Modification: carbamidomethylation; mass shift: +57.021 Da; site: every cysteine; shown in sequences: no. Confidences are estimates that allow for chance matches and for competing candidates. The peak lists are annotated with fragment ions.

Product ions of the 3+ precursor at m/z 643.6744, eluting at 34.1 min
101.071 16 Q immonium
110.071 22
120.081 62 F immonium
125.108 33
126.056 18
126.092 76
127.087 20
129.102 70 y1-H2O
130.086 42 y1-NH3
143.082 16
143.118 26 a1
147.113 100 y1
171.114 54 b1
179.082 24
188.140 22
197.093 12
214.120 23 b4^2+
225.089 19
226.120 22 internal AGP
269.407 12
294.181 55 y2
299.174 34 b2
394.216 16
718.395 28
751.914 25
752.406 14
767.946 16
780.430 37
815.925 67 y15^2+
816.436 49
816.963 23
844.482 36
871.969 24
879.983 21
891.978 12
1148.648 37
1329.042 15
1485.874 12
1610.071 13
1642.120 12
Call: (+42.01)-KQAGPASVPLRTEEEFK
Match confidence: 90%
Close rivals: n/a
Elemental formula: C85H137N23O28
Mass error: +0.5 ppm
Bonds covered: 5 of 16
Source protein: Protein disulfide-isomerase A3 (PDIA3, P30101)
Species: Homo sapiens

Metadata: This sample is of Homo sapiens origin. Protease for the digest: trypsin. Fragmentation used: HCD.